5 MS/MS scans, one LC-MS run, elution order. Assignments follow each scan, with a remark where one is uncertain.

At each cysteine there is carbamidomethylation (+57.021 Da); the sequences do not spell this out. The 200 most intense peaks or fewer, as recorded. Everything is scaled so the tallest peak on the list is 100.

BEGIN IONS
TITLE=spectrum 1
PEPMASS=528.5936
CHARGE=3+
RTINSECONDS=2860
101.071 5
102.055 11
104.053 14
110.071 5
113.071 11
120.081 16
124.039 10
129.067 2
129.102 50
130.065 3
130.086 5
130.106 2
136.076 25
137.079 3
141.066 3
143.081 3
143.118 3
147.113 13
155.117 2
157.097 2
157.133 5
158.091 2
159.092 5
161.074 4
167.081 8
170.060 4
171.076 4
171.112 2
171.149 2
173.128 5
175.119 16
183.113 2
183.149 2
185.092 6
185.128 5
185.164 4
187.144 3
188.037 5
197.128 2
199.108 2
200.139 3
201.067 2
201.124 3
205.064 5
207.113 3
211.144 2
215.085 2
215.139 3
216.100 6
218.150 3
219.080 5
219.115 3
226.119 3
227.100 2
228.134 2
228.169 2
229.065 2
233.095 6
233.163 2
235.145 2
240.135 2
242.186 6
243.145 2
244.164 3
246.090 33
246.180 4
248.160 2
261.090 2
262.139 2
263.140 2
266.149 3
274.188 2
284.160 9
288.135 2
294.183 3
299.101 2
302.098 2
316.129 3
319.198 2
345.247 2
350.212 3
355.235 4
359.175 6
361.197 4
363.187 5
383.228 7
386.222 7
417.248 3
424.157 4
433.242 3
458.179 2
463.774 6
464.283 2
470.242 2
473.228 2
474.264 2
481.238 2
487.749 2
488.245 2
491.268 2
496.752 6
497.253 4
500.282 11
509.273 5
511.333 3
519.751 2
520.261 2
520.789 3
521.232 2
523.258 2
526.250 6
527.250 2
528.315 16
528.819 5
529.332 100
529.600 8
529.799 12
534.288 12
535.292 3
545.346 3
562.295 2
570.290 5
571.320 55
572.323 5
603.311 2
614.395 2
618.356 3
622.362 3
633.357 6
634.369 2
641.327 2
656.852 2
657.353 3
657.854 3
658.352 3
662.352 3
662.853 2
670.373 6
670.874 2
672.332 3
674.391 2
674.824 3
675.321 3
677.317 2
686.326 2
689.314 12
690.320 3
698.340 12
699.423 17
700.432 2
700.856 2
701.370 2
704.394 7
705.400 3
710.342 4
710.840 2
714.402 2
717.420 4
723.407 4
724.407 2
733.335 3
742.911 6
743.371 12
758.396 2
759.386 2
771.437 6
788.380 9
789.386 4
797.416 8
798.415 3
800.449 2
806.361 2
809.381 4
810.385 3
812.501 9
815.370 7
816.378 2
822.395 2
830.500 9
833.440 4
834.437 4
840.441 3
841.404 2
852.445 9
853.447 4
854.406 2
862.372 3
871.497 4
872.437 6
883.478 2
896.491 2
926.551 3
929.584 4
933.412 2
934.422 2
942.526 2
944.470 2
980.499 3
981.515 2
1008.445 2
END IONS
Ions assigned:
147.113  y_1+
248.160  y_2+
319.198  y_3+
433.242  y_4+
534.288  y_5+
633.357  y_6+
704.394  y_7+
833.440  y_8+
980.499  y_9+
662.352  y_12++
261.090  b_2+
129.102  y_1-H2O+
130.086  y_1-NH3+
603.311  y_11-NH3++
733.335  b_6-H2O+
862.372  b_7-H2O+
933.412  b_8-H2O+
710.342  b_13-H2O++
102.055  a_1+
233.095  a_2+
104.053  Imm-M
120.081  Imm-F
130.106  y_1-H2O+ isotope
535.292  y_5+ isotope
662.853  y_12++ isotope
705.400  y_7+ isotope
710.840  b_13-H2O++ isotope
834.437  y_8+ isotope
934.422  b_8-H2O+ isotope
Leading candidate: EMTNKFEAVTNATK [firm, 98%]
Likely also present: KPTDGAAGVVYYTDK (3+), giving y_2+ 262.139, y_3+ 363.187, y_4+ 526.250, b_6+ 570.290, b_7+ 641.327, y_5+ 689.314, y_6+ 788.380, b_9+ 797.416, y_8+ 944.470

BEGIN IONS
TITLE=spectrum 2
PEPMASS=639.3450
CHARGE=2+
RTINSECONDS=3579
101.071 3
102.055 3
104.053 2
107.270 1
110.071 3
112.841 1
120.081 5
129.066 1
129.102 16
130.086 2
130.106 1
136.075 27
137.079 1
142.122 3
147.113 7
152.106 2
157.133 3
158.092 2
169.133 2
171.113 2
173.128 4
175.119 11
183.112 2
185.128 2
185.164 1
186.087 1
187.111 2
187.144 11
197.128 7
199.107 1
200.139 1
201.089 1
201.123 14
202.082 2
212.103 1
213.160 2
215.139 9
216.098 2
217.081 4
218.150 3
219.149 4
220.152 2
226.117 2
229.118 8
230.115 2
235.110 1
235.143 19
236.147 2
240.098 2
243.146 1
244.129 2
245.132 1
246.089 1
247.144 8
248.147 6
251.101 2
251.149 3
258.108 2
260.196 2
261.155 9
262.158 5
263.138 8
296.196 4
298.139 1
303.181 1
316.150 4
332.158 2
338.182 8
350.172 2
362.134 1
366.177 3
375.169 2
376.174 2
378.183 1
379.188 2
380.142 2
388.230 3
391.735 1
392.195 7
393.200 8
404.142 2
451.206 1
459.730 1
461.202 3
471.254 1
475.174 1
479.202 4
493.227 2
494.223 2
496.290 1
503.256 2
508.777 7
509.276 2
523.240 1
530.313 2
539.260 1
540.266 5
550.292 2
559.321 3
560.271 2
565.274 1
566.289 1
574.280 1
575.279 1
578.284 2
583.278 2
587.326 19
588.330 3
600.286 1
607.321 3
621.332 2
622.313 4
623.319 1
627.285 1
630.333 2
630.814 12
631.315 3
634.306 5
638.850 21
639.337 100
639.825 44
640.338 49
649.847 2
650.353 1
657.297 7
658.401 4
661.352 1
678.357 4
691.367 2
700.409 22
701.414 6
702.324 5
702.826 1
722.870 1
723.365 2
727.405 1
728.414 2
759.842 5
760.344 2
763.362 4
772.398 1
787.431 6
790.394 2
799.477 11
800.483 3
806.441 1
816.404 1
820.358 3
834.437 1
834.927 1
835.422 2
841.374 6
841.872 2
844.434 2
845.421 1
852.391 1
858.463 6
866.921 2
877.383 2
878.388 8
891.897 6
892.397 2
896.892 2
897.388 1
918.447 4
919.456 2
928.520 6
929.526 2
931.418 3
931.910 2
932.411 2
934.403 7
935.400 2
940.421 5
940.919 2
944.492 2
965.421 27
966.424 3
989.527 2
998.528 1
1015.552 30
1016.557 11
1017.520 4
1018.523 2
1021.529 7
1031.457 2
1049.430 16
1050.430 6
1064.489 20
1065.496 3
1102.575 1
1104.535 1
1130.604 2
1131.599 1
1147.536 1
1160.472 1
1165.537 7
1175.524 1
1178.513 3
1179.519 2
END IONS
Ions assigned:
175.119  y_1+
303.181  y_2+
587.326  y_5+
700.409  y_6+
799.477  y_7+
928.520  y_8+
1015.552  y_9+
263.138  b_2+
350.172  b_3+
578.284  b_5+
691.367  b_6+
158.092  y_1-NH3+
998.528  y_9-NH3+
332.158  b_3-H2O+
461.202  b_4-H2O+
560.271  b_5-H2O+
235.143  a_2+
298.139  internal SEV-H2O
316.150  internal SEV
362.134  internal YSE-H2O
380.142  internal YSE
101.071  Imm-Q
102.055  Imm-E
136.075  Imm-Y
137.079  Imm-Y isotope
236.147  a_2+ isotope
588.330  y_5+ isotope
701.414  y_6+ isotope
800.483  y_7+ isotope
929.526  y_8+ isotope
1016.557  y_9+ isotope
Leading candidate: VYSEVIGNIQR [firm, 99%]
Likely also present: VEDGGYGFDYR (2+), giving b_2+ 229.118, y_2+ 338.182, y_5+ 657.297, y_6+ 820.358, y_7+ 877.383, y_8+ 934.403, y_9+ 1049.430

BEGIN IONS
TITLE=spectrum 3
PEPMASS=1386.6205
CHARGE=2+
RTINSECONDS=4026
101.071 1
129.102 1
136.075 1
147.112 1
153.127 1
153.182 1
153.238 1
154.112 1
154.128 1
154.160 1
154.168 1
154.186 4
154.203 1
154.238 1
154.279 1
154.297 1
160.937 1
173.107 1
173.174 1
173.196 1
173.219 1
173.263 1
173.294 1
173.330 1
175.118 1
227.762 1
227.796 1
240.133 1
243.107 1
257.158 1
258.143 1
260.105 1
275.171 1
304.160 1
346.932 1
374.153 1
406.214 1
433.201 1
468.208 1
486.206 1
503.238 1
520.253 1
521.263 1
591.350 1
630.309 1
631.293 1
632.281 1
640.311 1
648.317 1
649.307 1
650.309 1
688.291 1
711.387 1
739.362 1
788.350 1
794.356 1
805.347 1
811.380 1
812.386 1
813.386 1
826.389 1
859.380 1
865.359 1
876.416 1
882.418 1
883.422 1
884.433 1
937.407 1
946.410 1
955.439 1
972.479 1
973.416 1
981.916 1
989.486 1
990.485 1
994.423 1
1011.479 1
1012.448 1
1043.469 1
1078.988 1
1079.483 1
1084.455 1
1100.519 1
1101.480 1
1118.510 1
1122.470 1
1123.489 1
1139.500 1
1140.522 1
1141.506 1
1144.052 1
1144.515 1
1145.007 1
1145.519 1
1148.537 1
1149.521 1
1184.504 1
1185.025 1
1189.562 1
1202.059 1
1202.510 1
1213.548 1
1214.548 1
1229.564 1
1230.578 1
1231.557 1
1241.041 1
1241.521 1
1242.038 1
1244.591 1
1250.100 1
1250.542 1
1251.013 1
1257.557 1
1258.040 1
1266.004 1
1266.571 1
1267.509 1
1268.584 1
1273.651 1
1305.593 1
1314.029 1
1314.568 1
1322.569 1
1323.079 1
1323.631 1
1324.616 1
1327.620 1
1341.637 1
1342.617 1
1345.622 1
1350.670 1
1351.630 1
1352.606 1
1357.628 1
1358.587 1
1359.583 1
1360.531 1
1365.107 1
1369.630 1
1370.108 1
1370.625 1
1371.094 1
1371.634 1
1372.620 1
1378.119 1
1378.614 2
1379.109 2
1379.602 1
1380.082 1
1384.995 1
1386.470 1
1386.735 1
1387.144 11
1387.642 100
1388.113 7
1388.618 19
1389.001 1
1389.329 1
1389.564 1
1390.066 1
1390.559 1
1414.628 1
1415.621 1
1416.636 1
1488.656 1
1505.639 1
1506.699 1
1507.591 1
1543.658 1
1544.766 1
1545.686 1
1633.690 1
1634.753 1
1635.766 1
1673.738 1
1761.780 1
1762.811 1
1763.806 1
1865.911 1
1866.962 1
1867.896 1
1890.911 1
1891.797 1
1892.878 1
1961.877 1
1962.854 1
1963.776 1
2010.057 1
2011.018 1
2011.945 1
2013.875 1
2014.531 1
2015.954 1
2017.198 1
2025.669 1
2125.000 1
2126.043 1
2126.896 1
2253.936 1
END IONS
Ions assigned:
147.112  y_1+
275.171  y_2+
406.214  y_3+
520.253  y_4+
648.317  y_5+
811.380  y_6+
882.418  y_7+
1100.519  b_9+
1229.564  b_10+
1761.780  b_14+
1961.877  b_16+
129.102  y_1-H2O+
258.143  y_2-NH3+
631.293  y_5-NH3+
794.356  y_6-NH3+
1250.542  y_10-NH3+
468.208  b_4-H2O+
955.439  b_8-NH3+
1488.656  b_12-NH3+
937.407  b_15-NH3++
1241.041  b_20-NH3++
1378.119  p-NH3++
101.071  Imm-Q
136.075  Imm-Y
812.386  y_6+ isotope
813.386  y_6+ 2nd isotope
883.422  y_7+ isotope
1230.578  b_10+ isotope
1378.614  p-NH3++ isotope
1379.109  p-NH3++ 2nd isotope
1379.602  p-NH3++ 3rd isotope
Leading candidate: ELQDMAQRQEEFQQEAYQNMQK [tentative, 60%]; else something unlisted [tentative, 40%]

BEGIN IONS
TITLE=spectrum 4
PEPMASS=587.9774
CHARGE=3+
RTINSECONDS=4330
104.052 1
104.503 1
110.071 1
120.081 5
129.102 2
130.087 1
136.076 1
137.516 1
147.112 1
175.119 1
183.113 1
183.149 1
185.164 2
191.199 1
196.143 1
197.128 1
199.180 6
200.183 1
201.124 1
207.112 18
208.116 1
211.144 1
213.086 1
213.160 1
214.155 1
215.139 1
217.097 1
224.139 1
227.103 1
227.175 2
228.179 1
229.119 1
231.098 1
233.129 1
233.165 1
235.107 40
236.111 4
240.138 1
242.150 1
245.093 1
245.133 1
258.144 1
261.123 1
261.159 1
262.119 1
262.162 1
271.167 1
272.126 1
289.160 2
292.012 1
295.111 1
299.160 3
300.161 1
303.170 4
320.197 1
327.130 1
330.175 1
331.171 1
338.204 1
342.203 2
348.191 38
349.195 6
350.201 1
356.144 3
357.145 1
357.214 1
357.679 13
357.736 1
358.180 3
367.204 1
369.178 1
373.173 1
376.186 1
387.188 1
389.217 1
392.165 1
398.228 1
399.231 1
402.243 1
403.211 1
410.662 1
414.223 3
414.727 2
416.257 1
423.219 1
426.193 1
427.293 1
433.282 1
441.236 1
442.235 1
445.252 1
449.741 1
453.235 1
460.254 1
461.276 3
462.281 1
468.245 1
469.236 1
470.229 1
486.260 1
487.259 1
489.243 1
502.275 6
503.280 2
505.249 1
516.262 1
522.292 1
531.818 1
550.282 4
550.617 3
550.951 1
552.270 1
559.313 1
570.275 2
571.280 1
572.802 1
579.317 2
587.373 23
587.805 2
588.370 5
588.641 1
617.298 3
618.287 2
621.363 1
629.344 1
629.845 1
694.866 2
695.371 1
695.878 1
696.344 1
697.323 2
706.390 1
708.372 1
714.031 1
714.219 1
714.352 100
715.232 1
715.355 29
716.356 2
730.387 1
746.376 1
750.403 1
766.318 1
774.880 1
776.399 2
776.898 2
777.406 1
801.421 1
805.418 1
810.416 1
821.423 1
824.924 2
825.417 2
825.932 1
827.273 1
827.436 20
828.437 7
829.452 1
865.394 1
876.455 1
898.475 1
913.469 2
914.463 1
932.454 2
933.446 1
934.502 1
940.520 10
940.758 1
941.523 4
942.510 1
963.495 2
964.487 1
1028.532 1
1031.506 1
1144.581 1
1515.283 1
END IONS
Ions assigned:
175.119  y_1+
289.160  y_2+
489.243  y_4+
618.287  y_5+
746.376  y_6+
932.454  y_8+
1031.506  y_9+
516.262  y_9++
572.802  y_10++
629.344  y_11++
694.866  y_12++
776.399  y_13++
824.924  y_14++
550.282  y_14+++
211.144  b_2+
505.249  b_4+
183.149  a_2+
104.052  Imm-M
136.076  Imm-Y
550.617  y_14+++ isotope
550.951  y_14+++ 2nd isotope
629.845  y_11++ isotope
695.371  y_12++ isotope
695.878  y_12++ 2nd isotope
776.898  y_13++ isotope
777.406  y_13++ 2nd isotope
Leading candidate: IPYMLIVGEKEAENR [good, 90%]

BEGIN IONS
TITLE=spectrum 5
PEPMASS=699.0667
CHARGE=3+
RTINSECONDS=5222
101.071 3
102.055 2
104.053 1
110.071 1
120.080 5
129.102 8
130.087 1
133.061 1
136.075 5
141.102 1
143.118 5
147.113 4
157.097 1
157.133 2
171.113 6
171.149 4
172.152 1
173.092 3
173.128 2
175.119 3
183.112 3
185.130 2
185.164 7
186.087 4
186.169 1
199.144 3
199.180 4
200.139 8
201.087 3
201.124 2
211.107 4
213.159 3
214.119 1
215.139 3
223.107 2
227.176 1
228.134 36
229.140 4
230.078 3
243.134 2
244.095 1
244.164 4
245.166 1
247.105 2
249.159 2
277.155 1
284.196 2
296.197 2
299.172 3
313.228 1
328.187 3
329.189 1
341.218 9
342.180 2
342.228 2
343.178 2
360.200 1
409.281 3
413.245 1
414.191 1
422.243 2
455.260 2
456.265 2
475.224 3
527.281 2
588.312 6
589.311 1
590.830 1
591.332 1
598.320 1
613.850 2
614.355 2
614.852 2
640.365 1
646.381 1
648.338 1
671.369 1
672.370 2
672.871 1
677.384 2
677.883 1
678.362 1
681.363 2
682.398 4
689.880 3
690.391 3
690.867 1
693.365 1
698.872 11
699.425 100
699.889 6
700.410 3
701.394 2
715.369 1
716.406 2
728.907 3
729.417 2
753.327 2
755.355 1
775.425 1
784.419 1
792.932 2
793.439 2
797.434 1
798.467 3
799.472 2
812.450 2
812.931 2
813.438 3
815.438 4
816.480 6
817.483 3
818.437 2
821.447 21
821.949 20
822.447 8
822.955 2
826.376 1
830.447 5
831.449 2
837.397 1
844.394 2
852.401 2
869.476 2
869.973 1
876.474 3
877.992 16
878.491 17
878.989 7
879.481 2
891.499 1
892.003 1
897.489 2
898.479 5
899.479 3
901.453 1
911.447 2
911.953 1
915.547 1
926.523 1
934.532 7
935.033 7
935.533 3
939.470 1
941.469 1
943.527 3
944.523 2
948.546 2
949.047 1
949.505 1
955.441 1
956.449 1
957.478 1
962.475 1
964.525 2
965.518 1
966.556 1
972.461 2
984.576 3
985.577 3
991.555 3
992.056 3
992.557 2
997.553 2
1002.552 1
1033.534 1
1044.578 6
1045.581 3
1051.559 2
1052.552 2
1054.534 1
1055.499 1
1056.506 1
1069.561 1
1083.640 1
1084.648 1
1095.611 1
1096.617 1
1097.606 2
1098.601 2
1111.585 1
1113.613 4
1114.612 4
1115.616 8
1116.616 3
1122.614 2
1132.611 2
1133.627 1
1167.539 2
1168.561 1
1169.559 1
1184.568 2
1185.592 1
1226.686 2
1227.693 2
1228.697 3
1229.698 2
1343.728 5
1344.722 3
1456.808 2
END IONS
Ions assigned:
147.113  y_1+
244.164  y_2+
716.406  y_6+
830.447  y_7+
943.527  y_8+
1044.578  y_9+
1115.616  y_10+
1228.697  y_11+
1343.728  y_12+
672.370  y_12++
1456.808  y_13+
728.907  y_13++
792.932  y_14++
821.447  y_15++
877.992  y_16++
934.532  y_17++
991.555  y_18++
228.134  b_2+
341.218  b_3+
926.523  b_17++
129.102  y_1-H2O+
130.087  y_1-NH3+
1097.606  y_10-H2O+
784.419  y_14-NH3++
812.931  y_15-NH3++
869.476  y_16-NH3++
211.107  b_2-NH3+
200.139  a_2+
143.118  internal IG-CO
157.133  internal LA-CO
171.113  internal IG
173.092  internal AT
185.130  internal LA
186.087  internal GQ
199.180  internal II-CO
215.139  internal TL
227.176  internal II
284.196  internal IIG
299.172  internal IGQ
101.071  Imm-Q
229.140  b_2+ isotope
245.166  y_2+ isotope
672.871  y_12++ isotope
793.439  y_14++ isotope
813.438  y_15-NH3++ isotope
821.949  y_15++ isotope
822.447  y_15++ 2nd isotope
822.955  y_15++ 3rd isotope
831.449  y_7+ isotope
869.973  y_16-NH3++ isotope
878.491  y_16++ isotope
878.989  y_16++ 2nd isotope
935.033  y_17++ isotope
935.533  y_17++ 2nd isotope
944.523  y_8+ isotope
992.056  y_18++ isotope
992.557  y_18++ 2nd isotope
1045.581  y_9+ isotope
1098.601  y_10-H2O+ isotope
1116.616  y_10+ isotope
1229.698  y_11+ isotope
1344.722  y_12+ isotope
Leading candidate: INIIGQIDLATLNQSTRPK [firm, 99%]
Likely also present: VLDLIAHMASVNN (2+), giving y_1+ 133.061, b_2+ 213.159, y_2+ 247.105, b_3+ 328.187, b_9+ 964.525, b_10+ 1051.559, y_11+ 1184.568

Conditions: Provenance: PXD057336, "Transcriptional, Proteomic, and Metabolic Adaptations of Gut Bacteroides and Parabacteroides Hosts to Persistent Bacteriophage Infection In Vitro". The digestion used trypsin. The instrument was Orbitrap Exploris 480, and the fragmentation method was HCD.